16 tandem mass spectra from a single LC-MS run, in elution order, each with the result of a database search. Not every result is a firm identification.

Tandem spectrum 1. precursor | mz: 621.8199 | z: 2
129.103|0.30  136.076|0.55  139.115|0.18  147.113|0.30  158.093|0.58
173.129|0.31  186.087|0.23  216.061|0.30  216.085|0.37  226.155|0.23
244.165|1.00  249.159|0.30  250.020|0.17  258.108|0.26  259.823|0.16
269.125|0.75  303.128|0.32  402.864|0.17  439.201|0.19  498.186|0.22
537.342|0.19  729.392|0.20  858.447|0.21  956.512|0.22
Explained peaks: 129.103 -> y1-H2O, 147.113 -> y1, 158.093 -> a2, 186.087 -> b2, 226.155 -> y2-H2O, 244.165 -> y2, 258.108 -> internal QE, 269.125 -> b3-H2O, 956.512 -> y8
Peptide call: NATVQEEQVPK
P(correct): 0.95
Precursor error: +0.1 ppm | Residues the ladder does not order: N1-A2, V4-V9

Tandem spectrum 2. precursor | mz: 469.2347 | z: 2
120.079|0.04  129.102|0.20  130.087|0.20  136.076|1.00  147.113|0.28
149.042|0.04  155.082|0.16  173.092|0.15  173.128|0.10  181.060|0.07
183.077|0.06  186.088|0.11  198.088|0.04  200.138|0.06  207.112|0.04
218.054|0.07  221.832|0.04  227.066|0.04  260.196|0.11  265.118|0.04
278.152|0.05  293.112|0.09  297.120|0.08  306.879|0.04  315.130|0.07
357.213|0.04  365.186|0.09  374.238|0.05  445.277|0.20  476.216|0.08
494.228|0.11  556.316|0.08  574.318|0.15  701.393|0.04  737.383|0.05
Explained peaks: 129.102 -> y1-H2O, 130.087 -> y1-NH3, 136.076 -> imm. Y, 147.113 -> y1, 173.092 -> a2, 183.077 -> b2-H2O, 186.088 -> internal AN, 260.196 -> y2, 265.118 -> internal YE-CO, 293.112 -> internal YE, 297.120 -> internal EAN-H2O, 315.130 -> internal EAN, 357.213 -> y3-NH3, 374.238 -> y3, 445.277 -> y4, 556.316 -> y5-H2O, 574.318 -> y5, 737.383 -> y6
Peptide call: EAYEANLK
P(correct): 0.98
Precursor error: -0.4 ppm | Residues the ladder does not order: E1-A2

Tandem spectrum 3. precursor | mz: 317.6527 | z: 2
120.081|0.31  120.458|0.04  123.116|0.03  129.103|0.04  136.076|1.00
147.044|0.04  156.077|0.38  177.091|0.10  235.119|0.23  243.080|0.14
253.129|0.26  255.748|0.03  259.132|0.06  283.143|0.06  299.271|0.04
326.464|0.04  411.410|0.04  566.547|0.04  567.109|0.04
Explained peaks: none made
Peptide call: no reliable match

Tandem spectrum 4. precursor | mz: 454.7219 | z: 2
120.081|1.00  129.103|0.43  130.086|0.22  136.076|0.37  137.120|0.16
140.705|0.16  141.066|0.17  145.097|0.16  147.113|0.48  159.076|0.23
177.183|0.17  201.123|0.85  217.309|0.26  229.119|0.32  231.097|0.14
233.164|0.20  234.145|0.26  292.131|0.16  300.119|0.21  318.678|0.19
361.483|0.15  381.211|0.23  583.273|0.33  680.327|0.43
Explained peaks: 120.081 -> imm. F, 129.103 -> y1-H2O, 130.086 -> y1-NH3, 147.113 -> y1, 201.123 -> a2, 229.119 -> b2, 234.145 -> y2, 300.119 -> internal PSD, 381.211 -> y3, 583.273 -> y5, 680.327 -> y6
Peptide call: VEPSDFSK
P(correct): 0.90
Precursor error: +0.6 ppm | Residues the ladder does not order: V1-E2, S4-D5

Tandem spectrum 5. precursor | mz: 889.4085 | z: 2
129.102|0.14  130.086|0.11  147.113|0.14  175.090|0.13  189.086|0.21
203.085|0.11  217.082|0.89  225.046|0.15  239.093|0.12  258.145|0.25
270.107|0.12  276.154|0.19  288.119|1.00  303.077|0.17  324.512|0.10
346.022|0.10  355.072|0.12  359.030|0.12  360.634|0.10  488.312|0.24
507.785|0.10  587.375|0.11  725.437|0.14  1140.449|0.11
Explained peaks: 129.102 -> y1-H2O, 130.086 -> y1-NH3, 147.113 -> y1, 175.090 -> internal AM-CO, 189.086 -> a2, 203.085 -> internal AM, 217.082 -> b2, 258.145 -> y2-H2O, 270.107 -> b3-H2O, 276.154 -> y2, 288.119 -> b3, 488.312 -> y4, 587.375 -> y5
Peptide call: SEAMNSFGDDHVLVEK
P(correct): 0.90
Precursor error: +2.0 ppm | Residues the ladder does not order: S1-E2, M4-H11, L13-V14

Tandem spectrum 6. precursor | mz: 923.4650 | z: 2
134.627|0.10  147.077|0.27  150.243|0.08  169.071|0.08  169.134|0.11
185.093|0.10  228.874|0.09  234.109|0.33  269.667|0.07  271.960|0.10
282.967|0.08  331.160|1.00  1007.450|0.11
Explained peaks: 147.077 -> y1, 185.093 -> internal PS, 234.109 -> y2, 331.160 -> y3, 1007.450 -> b9
Peptide call: YADEATKEVIAAGPVPSQ
P(correct): 0.60
Not ruled out: another sequence or form - 0.40

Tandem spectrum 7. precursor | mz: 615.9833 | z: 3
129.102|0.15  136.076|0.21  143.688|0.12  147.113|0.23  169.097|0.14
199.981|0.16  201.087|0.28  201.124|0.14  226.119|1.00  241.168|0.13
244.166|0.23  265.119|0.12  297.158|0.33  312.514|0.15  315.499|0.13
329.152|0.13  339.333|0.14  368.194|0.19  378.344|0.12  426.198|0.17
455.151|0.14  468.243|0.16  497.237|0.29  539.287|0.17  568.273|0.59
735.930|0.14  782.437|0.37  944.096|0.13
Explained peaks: 129.102 -> y1-H2O, 147.113 -> y1, 169.097 -> b2, 244.166 -> y2, 297.158 -> b3, 368.194 -> b4, 426.198 -> internal PQAE, 468.243 -> internal PQIE, 497.237 -> b5, 539.287 -> internal PQIEA, 568.273 -> b6, 782.437 -> y7
Peptide call: APQAEAPQAEAPQIEAPK
P(correct): 0.90
Precursor error: +0.7 ppm | Residues the ladder does not order: A1-P2, P7-A11, P12-A16

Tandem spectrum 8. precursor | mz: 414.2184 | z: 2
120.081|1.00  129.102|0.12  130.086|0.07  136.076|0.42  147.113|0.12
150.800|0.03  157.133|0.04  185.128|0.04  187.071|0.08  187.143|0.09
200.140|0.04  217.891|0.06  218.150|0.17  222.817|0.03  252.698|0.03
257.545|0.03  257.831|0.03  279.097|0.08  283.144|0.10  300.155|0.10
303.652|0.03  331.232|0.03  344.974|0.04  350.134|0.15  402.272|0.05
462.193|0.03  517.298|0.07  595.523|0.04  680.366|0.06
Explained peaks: 120.081 -> imm. F, 129.102 -> y1-H2O, 130.086 -> y1-NH3, 136.076 -> imm. Y, 147.113 -> y1, 157.133 -> internal AL-CO, 185.128 -> internal AL, 187.071 -> internal DA, 200.140 -> y2-H2O, 218.150 -> y2, 279.097 -> internal YD, 283.144 -> a2, 300.155 -> internal DAL, 331.232 -> y3, 350.134 -> internal YDA, 402.272 -> y4, 517.298 -> y5, 680.366 -> y6
Peptide call: FYDALAK
P(correct): 0.95
Precursor error: -0.3 ppm | Residues the ladder does not order: none

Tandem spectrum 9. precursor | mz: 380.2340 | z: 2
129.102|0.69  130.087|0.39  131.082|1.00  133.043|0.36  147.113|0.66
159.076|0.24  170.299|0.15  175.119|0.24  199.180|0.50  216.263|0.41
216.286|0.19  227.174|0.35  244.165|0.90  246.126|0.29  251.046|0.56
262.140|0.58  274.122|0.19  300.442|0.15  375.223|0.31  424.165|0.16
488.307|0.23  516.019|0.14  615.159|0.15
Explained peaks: 129.102 -> y1-H2O, 130.087 -> y1-NH3, 131.082 -> a2, 147.113 -> y1, 159.076 -> b2, 199.180 -> internal LI-CO, 227.174 -> internal LI, 244.165 -> a3, 262.140 -> y2, 375.223 -> y3, 488.307 -> y4
Peptide call: SALILDK
P(correct): 0.80
Not ruled out: another sequence or form - 0.20

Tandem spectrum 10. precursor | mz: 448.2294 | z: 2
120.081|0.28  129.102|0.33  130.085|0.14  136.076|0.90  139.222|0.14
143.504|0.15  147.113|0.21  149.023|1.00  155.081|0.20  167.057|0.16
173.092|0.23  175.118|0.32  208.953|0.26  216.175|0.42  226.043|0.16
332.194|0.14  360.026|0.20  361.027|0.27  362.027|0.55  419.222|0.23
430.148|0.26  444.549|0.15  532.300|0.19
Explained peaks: none made
Peptide call: none found

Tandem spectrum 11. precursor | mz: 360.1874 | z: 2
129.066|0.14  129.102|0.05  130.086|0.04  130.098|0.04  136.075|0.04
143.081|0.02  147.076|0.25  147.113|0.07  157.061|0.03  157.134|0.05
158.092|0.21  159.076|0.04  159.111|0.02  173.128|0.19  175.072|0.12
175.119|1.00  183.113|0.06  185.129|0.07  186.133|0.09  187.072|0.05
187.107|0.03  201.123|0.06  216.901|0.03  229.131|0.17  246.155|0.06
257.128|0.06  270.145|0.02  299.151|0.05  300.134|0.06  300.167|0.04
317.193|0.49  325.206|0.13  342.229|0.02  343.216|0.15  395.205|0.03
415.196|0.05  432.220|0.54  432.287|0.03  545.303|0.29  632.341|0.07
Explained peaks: 143.081 -> internal AA, 147.076 -> a2, 157.061 -> b2-H2O, 158.092 -> y1-NH3, 159.076 -> internal DA-CO, 173.128 -> internal SL-CO, 175.072 -> b2, 175.119 -> y1, 183.113 -> internal SL-H2O, 187.072 -> internal DA, 201.123 -> internal SL, 229.131 -> y2-NH3, 246.155 -> y2, 270.145 -> b3-H2O, 300.167 -> y3-NH3, 317.193 -> y3, 415.196 -> y4-NH3, 432.220 -> y4, 545.303 -> y5, 632.341 -> y6
Peptide call: SSLDAAR
P(correct): 0.98
Precursor error: -1.0 ppm | Residues the ladder does not order: none

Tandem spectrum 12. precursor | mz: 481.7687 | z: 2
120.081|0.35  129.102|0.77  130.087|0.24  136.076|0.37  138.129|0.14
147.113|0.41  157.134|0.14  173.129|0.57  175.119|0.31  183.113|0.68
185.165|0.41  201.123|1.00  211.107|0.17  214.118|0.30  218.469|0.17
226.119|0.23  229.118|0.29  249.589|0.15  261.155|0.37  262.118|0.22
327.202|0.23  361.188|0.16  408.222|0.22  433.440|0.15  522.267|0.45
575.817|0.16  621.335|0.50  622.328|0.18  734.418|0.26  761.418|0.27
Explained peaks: 120.081 -> imm. F, 129.102 -> y1-H2O, 130.087 -> y1-NH3, 147.113 -> y1, 201.123 -> a2, 211.107 -> b2-H2O, 214.118 -> internal VN, 229.118 -> b2, 261.155 -> y2, 262.118 -> internal NF, 327.202 -> internal IVN, 361.188 -> internal VNF, 408.222 -> y3, 522.267 -> y4, 621.335 -> y5, 734.418 -> y6
Peptide call: EVIVNFNK
P(correct): 0.99
Precursor error: -0.5 ppm | Residues the ladder does not order: E1-V2

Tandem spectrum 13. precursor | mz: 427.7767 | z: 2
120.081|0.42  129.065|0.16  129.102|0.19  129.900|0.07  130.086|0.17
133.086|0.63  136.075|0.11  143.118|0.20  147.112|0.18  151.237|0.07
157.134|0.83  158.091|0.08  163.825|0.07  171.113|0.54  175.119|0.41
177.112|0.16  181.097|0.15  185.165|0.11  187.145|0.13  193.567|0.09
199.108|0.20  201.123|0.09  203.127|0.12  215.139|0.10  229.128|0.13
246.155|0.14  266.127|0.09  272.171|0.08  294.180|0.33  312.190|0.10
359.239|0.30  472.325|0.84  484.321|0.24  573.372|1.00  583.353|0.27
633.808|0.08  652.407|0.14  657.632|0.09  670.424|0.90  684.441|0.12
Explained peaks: 157.134 -> a2, 158.091 -> y1-NH3, 171.113 -> internal PT-CO, 175.119 -> y1, 181.097 -> internal PT-H2O, 187.145 -> internal TL-CO, 199.108 -> internal PT, 215.139 -> internal TL, 229.128 -> y2-NH3, 246.155 -> y2, 294.180 -> internal LPT-H2O, 312.190 -> internal LPT, 359.239 -> y3, 472.325 -> y4, 573.372 -> y5, 652.407 -> y6-H2O, 670.424 -> y6
Peptide call: ALPTLIAR
P(correct): 0.98
Precursor error: +0.4 ppm | Residues the ladder does not order: A1-L2

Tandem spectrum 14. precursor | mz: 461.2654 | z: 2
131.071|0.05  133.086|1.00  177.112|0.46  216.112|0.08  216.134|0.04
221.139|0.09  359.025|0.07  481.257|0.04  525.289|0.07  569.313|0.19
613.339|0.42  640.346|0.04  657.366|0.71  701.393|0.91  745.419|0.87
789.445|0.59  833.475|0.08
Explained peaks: none made
Peptide call: no confident match

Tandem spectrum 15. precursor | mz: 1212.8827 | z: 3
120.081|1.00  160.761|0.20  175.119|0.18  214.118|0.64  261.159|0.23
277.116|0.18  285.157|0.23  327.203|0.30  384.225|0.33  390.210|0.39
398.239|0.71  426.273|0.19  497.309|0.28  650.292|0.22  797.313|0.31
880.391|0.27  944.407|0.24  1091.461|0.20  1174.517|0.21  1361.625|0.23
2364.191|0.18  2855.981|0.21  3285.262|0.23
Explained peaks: 120.081 -> imm. F, 175.119 -> y1, 214.118 -> b3, 261.159 -> internal FI, 277.116 -> internal EF, 327.203 -> b4, 390.210 -> y3, 398.239 -> b5, 497.309 -> b6, 650.292 -> y5, 944.407 -> y7, 1091.461 -> y8
Peptide call: AAALAVGYEGAGTVEFIFDNDTGEFFFM(+15.99)EMNTR
P(correct): 0.90
Precursor error: +1.0 ppm | Residues the ladder does not order: G7-F25, F27-M28, E29-M30, N31-T32

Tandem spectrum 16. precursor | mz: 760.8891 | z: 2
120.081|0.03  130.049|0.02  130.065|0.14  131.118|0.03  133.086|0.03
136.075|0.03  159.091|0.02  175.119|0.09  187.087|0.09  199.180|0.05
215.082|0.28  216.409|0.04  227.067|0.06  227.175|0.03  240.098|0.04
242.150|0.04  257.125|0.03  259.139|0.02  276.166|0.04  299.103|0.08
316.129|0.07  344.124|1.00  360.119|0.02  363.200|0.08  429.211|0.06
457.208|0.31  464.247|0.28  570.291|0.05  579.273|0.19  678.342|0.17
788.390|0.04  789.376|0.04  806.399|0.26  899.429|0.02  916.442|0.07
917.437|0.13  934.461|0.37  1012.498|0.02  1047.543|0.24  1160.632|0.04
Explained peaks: none made
Peptide call: no reliable match

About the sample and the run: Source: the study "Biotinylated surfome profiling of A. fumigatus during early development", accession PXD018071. Organism: Aspergillus fumigatus CEA10. Conditions of this sample: strain: CEA10; extract: SDS buffer extract. Protein cleavage by trypsin. Spectra from Q Exactive HF.